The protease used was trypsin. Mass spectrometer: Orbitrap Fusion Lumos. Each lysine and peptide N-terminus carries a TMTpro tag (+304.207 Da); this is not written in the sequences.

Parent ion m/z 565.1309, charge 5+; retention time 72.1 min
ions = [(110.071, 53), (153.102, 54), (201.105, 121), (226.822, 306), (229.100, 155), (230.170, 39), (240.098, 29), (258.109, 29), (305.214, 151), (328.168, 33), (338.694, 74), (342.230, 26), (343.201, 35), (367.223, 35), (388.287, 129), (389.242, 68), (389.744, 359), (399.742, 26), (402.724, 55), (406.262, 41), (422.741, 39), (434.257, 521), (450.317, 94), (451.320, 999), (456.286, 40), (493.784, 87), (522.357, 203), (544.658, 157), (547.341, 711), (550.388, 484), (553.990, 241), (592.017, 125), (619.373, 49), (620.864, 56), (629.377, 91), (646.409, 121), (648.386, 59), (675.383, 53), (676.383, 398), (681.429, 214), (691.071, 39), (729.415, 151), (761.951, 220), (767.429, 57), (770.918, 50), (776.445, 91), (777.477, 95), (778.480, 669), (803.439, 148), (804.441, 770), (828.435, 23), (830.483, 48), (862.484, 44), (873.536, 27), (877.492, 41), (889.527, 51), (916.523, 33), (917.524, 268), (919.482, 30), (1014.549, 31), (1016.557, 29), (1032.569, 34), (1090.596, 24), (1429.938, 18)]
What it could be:
1. EIVSELDKHIIGQDNAK	very high
Modified residues: only the fixed ones | Calculated mass: 2820.6167 Da | Explained intensity: 41% | Neutral mass: 2820.618 Da | Order not fixed by the main ion series: S4-E5, L6-D7
Fragment assignments: 110.071 imm(H), 305.214 whole tag, 406.262 a1, 434.257 b1, 451.320 y1, 522.357 y2, 547.341 b2, 553.990 b9(3+), 619.373 y3-NH3, 629.377 b11(3+), 646.409 b3, 648.386 b12(3+), 691.071 b13(3+), 729.415 b14(3+), 761.951 b8(2+), 767.429 b15(3+), 830.483 b9(2+), 862.484 b5, 919.482 y6-NH3, 1032.569 y7-NH3, 1090.596 b7
Apparently also in the isolation window: EIEQLPMVK (3+, m/z 565.67): 550.388 y2, 676.383 b3, 681.429 y3, 778.480 y4, 804.441 b4, 917.524 b5